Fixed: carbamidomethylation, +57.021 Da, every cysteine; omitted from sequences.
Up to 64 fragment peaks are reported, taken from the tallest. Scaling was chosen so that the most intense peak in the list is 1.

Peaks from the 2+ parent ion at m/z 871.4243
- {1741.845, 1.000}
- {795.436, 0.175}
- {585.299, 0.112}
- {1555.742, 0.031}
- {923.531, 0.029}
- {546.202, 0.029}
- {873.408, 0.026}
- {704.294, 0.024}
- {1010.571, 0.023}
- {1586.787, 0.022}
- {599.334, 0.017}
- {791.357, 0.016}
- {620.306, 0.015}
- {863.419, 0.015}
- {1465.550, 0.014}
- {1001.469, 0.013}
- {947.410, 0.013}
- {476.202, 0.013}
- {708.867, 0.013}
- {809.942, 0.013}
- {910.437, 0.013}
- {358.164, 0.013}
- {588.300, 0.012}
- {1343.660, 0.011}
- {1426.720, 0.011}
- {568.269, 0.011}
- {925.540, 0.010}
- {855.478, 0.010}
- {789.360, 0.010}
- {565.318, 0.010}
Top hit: SVEDDWSKPLPPSER (confident, 99%)
Elemental formula: C76H116N20O27 | Monoisotopic mass: 1740.8319 Da | Error: +1.2 ppm | Explained intensity: 83% | Bonds covered: 6 of 14 | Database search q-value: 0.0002 | Order taken from the database: S1-V2, E3-D5, P9-L10, P11-R15
Annotated peaks: prec 1741.845, y7 795.436, y5 585.299, y13 1555.742, y8 923.531, b5 546.202, y9 1010.571, b8 947.410, y5-17 568.269

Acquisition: Taxonomy: Homo sapiens. The peptides result from digestion with trypsin. The instrument used was timsTOF Pro. Fragment peaks have been charge-reduced to 1+ wherever their charge could be determined.